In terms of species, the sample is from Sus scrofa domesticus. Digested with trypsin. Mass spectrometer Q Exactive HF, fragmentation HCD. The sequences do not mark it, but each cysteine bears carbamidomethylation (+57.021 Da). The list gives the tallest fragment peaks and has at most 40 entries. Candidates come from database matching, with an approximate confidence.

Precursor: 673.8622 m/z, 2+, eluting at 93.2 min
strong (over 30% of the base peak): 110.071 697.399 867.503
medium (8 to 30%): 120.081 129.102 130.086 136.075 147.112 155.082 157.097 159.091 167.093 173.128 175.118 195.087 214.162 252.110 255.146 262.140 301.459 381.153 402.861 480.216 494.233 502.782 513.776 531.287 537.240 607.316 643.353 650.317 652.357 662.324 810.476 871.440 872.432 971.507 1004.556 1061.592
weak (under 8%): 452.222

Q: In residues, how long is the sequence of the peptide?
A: It has 12 residues.

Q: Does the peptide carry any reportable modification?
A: Modified: yes (carbamylation on the N-terminus).

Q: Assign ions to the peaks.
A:
y1 +R 175.118
y6 697.399
y7 +L 810.476
y8 +G 867.503
y9 +H 1004.556
y9²⁺ 502.782
y10 +G 1061.592
y10²⁺ 531.287
b1 +(+43.01)-L 157.097
b4 +EGH 480.216
b5 +G 537.240
b6 +L 650.317
y2-NH3 255.146
a1 129.102
a4 452.222
internal GH-CO 167.093
internal GH 195.087
internal GHG 252.110
internal EGHG 381.153
immonium H 110.071

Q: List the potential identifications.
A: (+43.01)-LEGHGLPTNLPR (0.90)

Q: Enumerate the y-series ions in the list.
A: y1, y6, y7, y8, y9 and y10.

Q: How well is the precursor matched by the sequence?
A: theoretical_mz=673.8624; error=-0.3 ppm.

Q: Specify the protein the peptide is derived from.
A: EH domain containing 2 (EHD2, A0A8D0QZ29), residues 517 to 528 (not unique: other genes encoding it, 3).